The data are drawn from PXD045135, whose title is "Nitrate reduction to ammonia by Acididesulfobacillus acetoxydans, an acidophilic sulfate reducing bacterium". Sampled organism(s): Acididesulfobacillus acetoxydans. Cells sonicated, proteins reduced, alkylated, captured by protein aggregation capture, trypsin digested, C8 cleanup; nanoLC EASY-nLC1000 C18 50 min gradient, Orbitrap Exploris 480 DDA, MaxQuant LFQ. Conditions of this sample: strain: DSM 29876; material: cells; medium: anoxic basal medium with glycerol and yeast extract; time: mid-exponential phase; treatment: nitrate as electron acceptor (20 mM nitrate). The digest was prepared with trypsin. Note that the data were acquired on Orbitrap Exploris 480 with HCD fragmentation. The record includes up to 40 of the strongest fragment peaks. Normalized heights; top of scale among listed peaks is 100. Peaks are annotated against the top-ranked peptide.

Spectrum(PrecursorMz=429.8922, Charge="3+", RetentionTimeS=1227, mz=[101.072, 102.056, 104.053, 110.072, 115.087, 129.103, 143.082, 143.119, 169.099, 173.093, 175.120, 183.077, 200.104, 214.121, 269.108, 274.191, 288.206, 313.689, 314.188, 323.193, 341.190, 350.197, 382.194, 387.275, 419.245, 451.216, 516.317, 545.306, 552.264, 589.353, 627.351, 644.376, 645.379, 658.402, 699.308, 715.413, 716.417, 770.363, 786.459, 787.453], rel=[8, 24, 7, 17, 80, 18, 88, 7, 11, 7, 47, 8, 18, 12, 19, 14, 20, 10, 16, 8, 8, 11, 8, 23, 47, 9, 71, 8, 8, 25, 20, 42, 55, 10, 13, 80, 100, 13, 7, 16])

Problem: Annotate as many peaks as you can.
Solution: 102.06: imm E, 104.05: imm M, 110.07: imm H, 175.12: y1, 269.11: b2, 288.21: y2, 382.19: b3, 419.25: y3, 451.22: b4-H2O, 552.26: b5-H2O, 589.35: y5, 699.31: b6, 770.36: b7

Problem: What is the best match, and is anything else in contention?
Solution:
1. HMLSTEAVMLR (secure)